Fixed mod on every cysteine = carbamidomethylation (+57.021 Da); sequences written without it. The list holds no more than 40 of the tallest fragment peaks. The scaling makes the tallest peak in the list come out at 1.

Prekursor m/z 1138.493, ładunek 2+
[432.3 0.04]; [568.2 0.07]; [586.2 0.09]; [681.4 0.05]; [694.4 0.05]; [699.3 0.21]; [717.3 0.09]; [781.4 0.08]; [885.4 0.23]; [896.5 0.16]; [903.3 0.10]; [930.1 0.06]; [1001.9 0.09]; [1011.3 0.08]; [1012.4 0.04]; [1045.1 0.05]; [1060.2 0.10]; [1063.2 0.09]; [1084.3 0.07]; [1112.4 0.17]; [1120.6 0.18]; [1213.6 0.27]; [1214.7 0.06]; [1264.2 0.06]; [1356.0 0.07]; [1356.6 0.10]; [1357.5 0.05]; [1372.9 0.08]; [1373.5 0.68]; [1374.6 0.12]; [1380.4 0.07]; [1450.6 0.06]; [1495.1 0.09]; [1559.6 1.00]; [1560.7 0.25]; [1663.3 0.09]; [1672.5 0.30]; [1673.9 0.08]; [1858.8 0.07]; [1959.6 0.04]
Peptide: SADGSWLWCTTDDSVYDAVK (0.99)
Modified residues: only the fixed ones; Chemical formula: C99H142N24O36S; Intensity explained: 79%
Peak assignments:
y13: 1559.6
y12: 1373.5
y14: 1672.5
y11: 1213.6
y13 M+1: 1560.7
b8-H2O: 885.4
b7-H2O: 699.3
y10: 1112.4
y8: 896.5
y12 M+1: 1374.6
b8: 903.3
b7: 717.3
y17(2+): 1001.9
b9: 1063.2
b6-H2O: 586.2
y9: 1011.3
y7: 781.4
y15: 1858.8
b12: 1380.4
y11 M+1: 1214.7
y15(2+): 930.1
y6: 694.4
b9-H2O: 1045.1
y9 M+1: 1012.4
y4: 432.3
b17: 1959.6

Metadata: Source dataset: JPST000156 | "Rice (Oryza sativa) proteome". The sample was taken from Oryza sativa. Recorded for this sample: material: undifferentiated cultured cells; extract: tryptic digest. Enzyme: trypsin. Instrument = LTQ Orbitrap. Fragment masses are of low resolution, good to about 0.5 m/z.